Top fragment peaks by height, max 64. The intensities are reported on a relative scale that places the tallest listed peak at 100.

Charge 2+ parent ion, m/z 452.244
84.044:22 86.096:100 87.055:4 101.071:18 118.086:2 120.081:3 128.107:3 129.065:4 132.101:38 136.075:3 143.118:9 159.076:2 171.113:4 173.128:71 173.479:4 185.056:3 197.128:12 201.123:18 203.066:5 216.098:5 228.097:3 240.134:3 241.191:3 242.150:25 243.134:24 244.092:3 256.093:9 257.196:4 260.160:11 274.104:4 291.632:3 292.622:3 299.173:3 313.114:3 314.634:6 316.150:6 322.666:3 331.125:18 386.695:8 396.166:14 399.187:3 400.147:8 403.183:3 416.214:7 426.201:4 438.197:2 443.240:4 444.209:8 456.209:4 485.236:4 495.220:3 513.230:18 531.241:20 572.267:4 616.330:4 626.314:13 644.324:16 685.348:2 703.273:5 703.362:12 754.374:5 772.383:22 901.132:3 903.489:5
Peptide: SIDSAGIQL (tentative); SLDTNLQL (doubtful); SLQDSLQI (doubtful)
Assignments (first sequence): imm. L/I (86.096); a(2) (173.128); y(1) (132.101); y(2)-H2O (242.150); y(2)-NH3 (243.134); imm. Q-NH3 (84.044); b(8) (772.383); b(6) (531.241); imm. Q (101.071); b(6)-H2O (513.230); b(2) (201.123); internal DSAG (331.125); b(7) (644.324); b(7)-H2O (626.314); y(7) (703.362); y(2) (260.160); internal GI-CO (143.118); internal DSA-H2O (256.093); b(3) (316.150); internal SAG (216.098); internal DS (203.066); b(8)-H2O (754.374); internal AG (129.065); a(7) (616.330); internal GI (171.113); precursor-H2O++ (443.240); internal DSA (274.104); b(5)-H2O (456.209); internal DS-H2O (185.056); b(4) (403.183); internal GIQ (299.173); internal SA (159.076); y(7)-H2O (685.348)

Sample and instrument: Species sampled: Homo sapiens. Conditions of this sample: run type: fraction series; strain: SK-N-MC expressing HLA-A*02:01; material: cells; health: Ewing sarcoma; treatment: untreated; extract: HLA class I peptides (bb7.2 immunoprecipitation); fraction: 1. No digest: the peptides were measured without adding a protease. What were the spectra measured on? Orbitrap Fusion.